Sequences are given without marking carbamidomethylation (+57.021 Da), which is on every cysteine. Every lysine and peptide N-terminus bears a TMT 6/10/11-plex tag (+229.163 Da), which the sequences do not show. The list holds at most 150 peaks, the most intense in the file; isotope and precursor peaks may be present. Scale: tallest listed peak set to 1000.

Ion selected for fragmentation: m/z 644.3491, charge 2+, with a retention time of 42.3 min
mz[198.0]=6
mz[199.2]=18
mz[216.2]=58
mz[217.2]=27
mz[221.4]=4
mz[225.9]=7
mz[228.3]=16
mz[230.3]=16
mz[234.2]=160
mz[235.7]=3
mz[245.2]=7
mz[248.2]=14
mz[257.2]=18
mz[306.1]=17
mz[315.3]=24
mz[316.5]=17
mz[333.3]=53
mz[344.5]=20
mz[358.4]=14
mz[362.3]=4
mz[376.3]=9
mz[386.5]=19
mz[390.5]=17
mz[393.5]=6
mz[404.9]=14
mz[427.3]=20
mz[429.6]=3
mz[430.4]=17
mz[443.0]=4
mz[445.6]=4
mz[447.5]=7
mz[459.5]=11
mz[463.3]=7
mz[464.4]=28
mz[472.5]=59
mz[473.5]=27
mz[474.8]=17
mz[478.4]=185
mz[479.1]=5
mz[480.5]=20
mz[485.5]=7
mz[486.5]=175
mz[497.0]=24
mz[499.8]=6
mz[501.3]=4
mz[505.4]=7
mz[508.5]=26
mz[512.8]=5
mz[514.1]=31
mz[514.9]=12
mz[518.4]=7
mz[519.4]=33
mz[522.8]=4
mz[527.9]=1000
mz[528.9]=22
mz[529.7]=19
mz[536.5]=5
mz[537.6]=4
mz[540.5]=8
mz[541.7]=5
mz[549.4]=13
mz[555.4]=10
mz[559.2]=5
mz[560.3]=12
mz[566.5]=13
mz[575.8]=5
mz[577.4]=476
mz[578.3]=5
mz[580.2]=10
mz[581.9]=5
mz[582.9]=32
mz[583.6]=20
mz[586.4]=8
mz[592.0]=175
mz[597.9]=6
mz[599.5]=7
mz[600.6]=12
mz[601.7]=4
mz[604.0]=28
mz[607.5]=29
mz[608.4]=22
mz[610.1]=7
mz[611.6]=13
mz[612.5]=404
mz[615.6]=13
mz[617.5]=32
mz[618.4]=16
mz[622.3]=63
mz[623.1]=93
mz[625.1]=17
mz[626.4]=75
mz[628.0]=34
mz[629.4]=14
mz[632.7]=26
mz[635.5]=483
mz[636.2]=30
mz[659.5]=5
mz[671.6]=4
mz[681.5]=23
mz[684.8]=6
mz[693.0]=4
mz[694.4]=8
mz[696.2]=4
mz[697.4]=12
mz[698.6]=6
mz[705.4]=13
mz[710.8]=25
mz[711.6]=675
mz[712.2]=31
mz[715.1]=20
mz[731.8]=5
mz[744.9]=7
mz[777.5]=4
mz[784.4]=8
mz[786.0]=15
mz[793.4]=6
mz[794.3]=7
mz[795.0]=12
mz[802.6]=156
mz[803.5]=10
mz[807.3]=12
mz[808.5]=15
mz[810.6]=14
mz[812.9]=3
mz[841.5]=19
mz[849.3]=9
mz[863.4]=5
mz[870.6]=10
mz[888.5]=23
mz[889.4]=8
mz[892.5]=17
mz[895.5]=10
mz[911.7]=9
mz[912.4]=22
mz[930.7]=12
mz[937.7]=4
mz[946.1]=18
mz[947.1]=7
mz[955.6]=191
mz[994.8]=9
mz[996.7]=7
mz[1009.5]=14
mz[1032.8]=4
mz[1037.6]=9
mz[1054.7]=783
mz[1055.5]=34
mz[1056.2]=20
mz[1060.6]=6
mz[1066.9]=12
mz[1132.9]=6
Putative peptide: QQPQPFVQS
Reliability: confident
Formula: C55[13C]4H91N14[15N]O17
Monoisotopic mass: 1286.6822 Da
Share of listed intensity explained: 47%
Backbone bonds with an ion: 4 of 8
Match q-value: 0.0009
Protein: Hydroxysteroid dehydrogenase-like protein 2 (Hsdl2, Q2TPA8)
Residues: 363-371
Neutral mass: 1286.684 Da
Termini: one end was not made by the enzyme
Residues whose order the peaks leave open: Q1-Q2, P3-Q4, P5-F6, Q8-S9
Peak labels: 216.2: y2-H2O, 234.2: y2, 315.3: y3-H2O, 333.3: y3, 486.5: b2, 577.4: y5, 578.3: y5 isotope, 635.5: precursor-H2O++, 711.6: b4, 802.6: y7, 803.5: y7 isotope, 955.6: b6, 1054.7: b7

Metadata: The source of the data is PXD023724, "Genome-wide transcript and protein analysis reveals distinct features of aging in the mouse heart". This one is from Mus musculus. The sample: strain: Diversity Outbred; material: heart; mixed in run: 10 mice of ages 6, 12 and 18 months, both sexes. The protein sample was treated with trypsin for digestion. The peptide ions were fragmented by CID; the mass spectrometer was Orbitrap Fusion. Expect fragment mass errors of up to 0.5 m/z.